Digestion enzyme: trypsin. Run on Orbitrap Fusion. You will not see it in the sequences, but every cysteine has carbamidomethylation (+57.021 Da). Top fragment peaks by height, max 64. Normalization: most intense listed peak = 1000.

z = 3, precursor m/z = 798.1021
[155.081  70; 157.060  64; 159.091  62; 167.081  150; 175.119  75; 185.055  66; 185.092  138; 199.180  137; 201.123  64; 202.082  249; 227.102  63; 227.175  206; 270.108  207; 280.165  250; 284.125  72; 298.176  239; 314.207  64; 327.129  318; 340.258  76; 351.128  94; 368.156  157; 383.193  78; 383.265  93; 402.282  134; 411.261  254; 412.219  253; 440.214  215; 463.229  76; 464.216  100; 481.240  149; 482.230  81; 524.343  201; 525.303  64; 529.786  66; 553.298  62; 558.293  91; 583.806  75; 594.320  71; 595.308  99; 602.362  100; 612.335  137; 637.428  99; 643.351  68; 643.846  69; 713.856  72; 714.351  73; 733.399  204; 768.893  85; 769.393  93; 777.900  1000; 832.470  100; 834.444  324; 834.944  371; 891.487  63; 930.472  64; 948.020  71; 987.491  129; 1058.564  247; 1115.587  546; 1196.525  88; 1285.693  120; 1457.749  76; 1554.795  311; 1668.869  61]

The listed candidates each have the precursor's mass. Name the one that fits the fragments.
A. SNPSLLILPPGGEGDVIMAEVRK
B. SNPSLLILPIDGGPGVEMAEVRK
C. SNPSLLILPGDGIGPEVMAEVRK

Final answer: C, SNPSLLILPGDGIGPEVMAEVRK. Matched fragment ions of the b and y series: 9 for A, 11 for B and 16 for C.

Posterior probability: 0.99
Peak labels: 402.28 is y3 +VRK | 602.36 is y5 +AE | 733.40 is y6 +M | 832.47 is y7 +V | 1058.56 is y9 +PE | 529.79 is y9^2 | 1115.59 is y10 +G | 558.29 is y10^2 | 1285.69 is y12 +GI | 643.35 is y12^2 | 1457.75 is y14 +GD | 1554.80 is y15 +P | 777.90 is y15^2 | 834.44 is y16^2 +L | 202.08 is b2 +SN | 612.34 is b6 | 768.89 is y15-18^2 | 769.39 is y15-17^2 | 185.06 is b2-17 | 368.16 is b4-18 | 481.24 is b5-18 | 482.23 is b5-17 | 594.32 is b6-18 | 595.31 is b6-17 | 155.08 is int. PG | 167.08 is int. PS-18 | 185.09 is int. PS | 199.18 is int. LL-28 | 201.12 is int. SL | 227.10 is int. PE | 227.18 is int. LL | 270.11 is int. PGD | 280.17 is int. PSL-18 | 284.13 is int. GPE | 298.18 is int. PSL | 314.21 is int. SLL | 327.13 is int. PGDG | 340.26 is int. LLI | 383.19 is int. LPGD | 411.26 is int. PSLL | 412.22 is int. NPSL | 440.21 is int. PGDGI | 524.34 is int. PSLLI | 637.43 is int. PSLLIL | 834.94 is y16^2 13C